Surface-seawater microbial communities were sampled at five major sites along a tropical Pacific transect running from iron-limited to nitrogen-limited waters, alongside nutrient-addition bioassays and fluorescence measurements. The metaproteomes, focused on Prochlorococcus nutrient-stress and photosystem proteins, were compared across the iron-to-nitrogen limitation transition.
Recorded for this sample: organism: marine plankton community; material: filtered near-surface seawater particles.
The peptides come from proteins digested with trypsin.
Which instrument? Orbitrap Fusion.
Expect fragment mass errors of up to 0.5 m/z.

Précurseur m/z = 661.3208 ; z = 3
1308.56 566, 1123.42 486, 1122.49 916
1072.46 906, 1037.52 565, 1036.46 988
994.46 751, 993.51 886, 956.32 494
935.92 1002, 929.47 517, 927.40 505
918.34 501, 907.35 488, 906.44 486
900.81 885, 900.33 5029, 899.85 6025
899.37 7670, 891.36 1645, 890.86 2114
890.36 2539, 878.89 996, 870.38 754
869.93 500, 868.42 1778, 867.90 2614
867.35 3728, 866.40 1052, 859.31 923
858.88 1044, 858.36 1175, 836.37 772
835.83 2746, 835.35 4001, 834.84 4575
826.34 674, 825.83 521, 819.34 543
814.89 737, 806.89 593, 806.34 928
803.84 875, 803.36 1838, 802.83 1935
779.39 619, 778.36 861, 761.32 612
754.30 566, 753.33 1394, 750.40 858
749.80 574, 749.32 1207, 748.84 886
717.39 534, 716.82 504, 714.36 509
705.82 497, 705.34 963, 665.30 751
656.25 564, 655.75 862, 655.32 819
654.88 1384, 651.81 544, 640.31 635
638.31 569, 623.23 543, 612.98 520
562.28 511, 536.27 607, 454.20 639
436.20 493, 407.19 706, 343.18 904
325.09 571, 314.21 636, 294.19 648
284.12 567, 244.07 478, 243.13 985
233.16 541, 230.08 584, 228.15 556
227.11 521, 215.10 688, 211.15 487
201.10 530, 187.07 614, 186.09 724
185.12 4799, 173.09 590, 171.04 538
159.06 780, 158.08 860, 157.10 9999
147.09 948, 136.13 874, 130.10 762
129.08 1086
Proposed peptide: ALEGDSTWESKIEELM[Oxidation]K
Estimated confidence: near certain, 99%
Modified residues: oxidation on M16
Elemental formula: C85H136N20O32S
Monoisotopic mass: 1980.9350 Da
Mass error: +2.8 ppm
Explained intensity: 36%
Backbone bonds with an ion: 15 of 16
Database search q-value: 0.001
Measured neutral mass: 1980.941 Da
Fragment annotation:
* 147.09 = y1
* 294.19 = y2
* 407.19 = y3
* 536.27 = y4
* 665.30 = y5
* 778.36 = y6
* 906.44 = y7
* 993.51 = y8
* 1122.49 = y9
* 1308.56 = y10
* 654.88 = y10 2+
* 705.34 = y11 2+
* 749.32 = y12 2+
* 806.34 = y13 2+
* 834.84 = y14 2+
* 899.37 = y15 2+
* 185.12 = b2
* 314.21 = b3
* 129.08 = y1-H2O
* 890.36 = y15-H2O 2+
* 157.10 = a2
* 343.18 = a4
* 1123.42 = y9 M+1